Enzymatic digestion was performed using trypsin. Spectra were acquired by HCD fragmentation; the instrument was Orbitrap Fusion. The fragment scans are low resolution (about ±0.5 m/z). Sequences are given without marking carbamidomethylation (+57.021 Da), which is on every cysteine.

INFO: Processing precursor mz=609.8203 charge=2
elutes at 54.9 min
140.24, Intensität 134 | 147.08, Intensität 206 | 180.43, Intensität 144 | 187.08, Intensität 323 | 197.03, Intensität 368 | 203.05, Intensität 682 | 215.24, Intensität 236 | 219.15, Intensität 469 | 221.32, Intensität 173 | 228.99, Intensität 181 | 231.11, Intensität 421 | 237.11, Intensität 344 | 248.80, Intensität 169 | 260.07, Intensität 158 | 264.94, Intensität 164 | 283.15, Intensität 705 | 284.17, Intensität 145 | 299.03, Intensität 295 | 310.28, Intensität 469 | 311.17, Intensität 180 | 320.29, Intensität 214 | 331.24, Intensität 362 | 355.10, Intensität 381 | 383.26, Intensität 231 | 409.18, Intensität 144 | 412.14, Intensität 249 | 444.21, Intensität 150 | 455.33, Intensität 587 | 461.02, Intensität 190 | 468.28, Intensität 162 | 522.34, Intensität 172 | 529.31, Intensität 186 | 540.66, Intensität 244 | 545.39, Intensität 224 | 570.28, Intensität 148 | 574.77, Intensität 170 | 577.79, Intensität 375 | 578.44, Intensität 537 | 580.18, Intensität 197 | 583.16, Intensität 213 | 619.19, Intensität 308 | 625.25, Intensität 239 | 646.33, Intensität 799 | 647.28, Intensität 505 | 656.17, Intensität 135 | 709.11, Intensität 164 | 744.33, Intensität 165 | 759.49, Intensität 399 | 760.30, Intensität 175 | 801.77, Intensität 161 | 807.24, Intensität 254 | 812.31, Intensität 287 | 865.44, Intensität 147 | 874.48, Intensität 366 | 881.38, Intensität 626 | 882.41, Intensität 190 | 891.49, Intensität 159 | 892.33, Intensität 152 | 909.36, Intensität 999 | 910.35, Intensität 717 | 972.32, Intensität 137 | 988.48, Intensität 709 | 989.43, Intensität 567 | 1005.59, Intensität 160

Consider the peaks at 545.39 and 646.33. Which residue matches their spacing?
The gap comes to 100.94. The residue that fits is threonine (T), residue mass 101.05.

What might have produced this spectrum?
TENDITTLGVR
Estimated confidence: near certain

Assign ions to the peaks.
331.24 y3
444.21 y4
545.39 y5
646.33 y6
759.49 y7
874.48 y8
988.48 y9
231.11 b2
203.05 a2
760.30 y7 13C
989.43 y9 13C

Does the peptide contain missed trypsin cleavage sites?
No site was missed.

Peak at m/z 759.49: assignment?
At m/z 759.49 the ion is y7, which denotes the last 7 residues (ITTLGVR), charge 1+.

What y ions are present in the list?
y3, y4, y5, y6, y7, y8 and y9.

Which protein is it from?
TRAP transporter solute receptor, TAXI family (HMPREF0389_00704, D6GPT1), residues 262 to 272.